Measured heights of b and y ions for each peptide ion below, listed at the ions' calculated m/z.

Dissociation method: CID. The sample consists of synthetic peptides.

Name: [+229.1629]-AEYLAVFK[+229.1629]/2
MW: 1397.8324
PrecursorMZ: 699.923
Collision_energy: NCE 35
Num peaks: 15
301.207 270 b1
376.276 509 y1
403.771 80 y5++
430.250 729 b2
523.344 999 y2
593.313 699 b3
622.413 649 y3
693.450 380 y4
706.397 430 b4
777.434 599 b5
806.534 320 y5
876.503 460 b6
969.597 250 y6
1023.571 110 b7
1098.640 90 y7

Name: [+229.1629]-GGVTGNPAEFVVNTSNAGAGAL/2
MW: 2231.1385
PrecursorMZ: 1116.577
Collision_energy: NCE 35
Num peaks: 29
388.219 40 y5
443.282 50 b3
459.256 40 y6
544.329 40 b4
573.299 30 y7
601.351 30 b5
660.331 80 y8
715.394 290 b6
761.379 80 y9
812.446 30 b7
875.422 350 y10
883.484 110 b8
974.490 340 y11
1012.526 340 b9
1073.559 140 y12
1159.594 270 b10
1220.627 140 y13
1258.663 799 b11
1349.670 50 y14
1357.731 999 b12
1471.774 240 b13
1517.759 80 y16
1572.822 190 b14
1659.854 80 b15
1688.824 20 y18
1773.897 80 b16
1789.871 30 y19
1844.934 140 b17
1901.955 10 b18

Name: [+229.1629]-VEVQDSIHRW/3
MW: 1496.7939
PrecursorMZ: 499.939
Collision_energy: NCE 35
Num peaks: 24
181.103 20 y2++
205.097 60 y1
249.632 400 y3++
306.174 170 y4++
329.239 100 b1
349.690 470 y5++
361.198 460 y2
407.204 460 y6++
458.281 869 b2
471.233 110 y7++
498.257 20 y3
520.767 50 y8++
557.350 999 b3
569.309 270 b8++
585.289 30 y9++
611.341 420 y4
647.359 240 b9++
685.408 270 b4
698.373 390 y5
800.435 440 b5
813.400 609 y6
887.467 240 b6
941.459 30 y7
1000.551 130 b7

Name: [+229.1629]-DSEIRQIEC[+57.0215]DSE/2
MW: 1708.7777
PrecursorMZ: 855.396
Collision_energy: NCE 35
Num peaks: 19
345.197 90 b1
432.229 30 b2
479.761 20 b6++
510.150 10 y4
536.303 20 b7++
561.272 120 b3
600.825 100 b8++
674.356 50 b4
680.840 30 b9++
738.354 999 b10++
781.870 110 b11++
830.457 40 b5
958.516 10 b6
1036.436 30 y8
1071.600 30 b7
1149.521 110 y9
1200.642 30 b8
1278.563 10 y10
1365.595 90 y11

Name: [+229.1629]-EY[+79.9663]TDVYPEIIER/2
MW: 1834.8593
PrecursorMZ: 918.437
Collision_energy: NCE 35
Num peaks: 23
304.162 60 y2
359.213 60 b1
417.246 70 y3
460.248 20 y7++
530.330 260 y4
602.242 60 b2
617.819 20 y10++
659.372 60 y5
703.290 50 b3
739.334 90 y11++
756.425 669 y6
818.317 999 b4
919.488 10 y7
1018.557 769 y8
1080.449 709 b6
1133.584 80 y9
1177.502 20 b7
1234.631 70 y10
1306.544 160 b8
1419.628 80 b9
1477.661 60 y11
1532.712 80 b10
1661.755 130 b11

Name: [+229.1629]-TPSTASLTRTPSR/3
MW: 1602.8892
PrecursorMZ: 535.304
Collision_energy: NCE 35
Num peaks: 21
175.119 222 y1
230.629 222 y4++
331.218 389 b1
359.204 222 y3
459.262 28 y8++
460.251 333 y4
494.780 83 y9++
515.303 194 b3
545.304 55 y10++
572.830 278 b9++
588.820 55 y11++
616.353 361 y5
623.354 111 b10++
637.347 999 y12++
671.880 28 b11++
687.387 416 b5
715.396 888 b12++
717.400 55 y6
774.419 250 b6
887.504 83 b7
988.553 28 y9

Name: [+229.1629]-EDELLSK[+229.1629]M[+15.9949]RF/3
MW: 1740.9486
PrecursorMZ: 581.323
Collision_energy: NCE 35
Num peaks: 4
474.240 999 b2
570.344 333 y7++
603.282 999 b3
634.865 999 y8++

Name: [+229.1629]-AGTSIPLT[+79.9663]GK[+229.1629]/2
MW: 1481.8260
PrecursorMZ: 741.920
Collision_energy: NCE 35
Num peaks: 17
301.207 40 b1
358.229 40 b2
376.276 250 y1
433.297 869 y2
459.276 80 b3
546.308 190 b4
614.311 40 y3
659.393 999 b5
727.395 210 y4
824.448 579 y5
869.529 70 b7
937.532 70 y6
1024.564 40 y7
1050.543 10 b8
1107.565 100 b9
1125.612 30 y8
1182.633 20 y9

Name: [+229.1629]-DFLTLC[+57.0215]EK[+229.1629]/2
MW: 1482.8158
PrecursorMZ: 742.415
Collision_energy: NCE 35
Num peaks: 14
345.197 539 b1
376.276 400 y1
492.266 519 b2
505.318 220 y2
605.350 659 b3
665.349 889 y3
706.397 440 b4
778.433 579 y4
819.481 320 b5
879.481 999 y5
979.512 170 b6
992.565 470 y6
1108.555 320 b7
1139.633 539 y7

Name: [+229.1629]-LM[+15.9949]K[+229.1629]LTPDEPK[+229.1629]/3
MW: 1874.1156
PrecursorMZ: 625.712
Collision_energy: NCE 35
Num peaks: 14
343.254 38 b1
376.276 77 y1
407.729 38 y5++
424.277 38 b3++
473.328 423 y2
480.819 115 b4++
531.343 999 b5++
602.371 307 y3
637.383 960 b7++
693.424 38 y8++
701.904 307 b8++
717.398 38 y4
814.451 538 y5
915.498 77 y6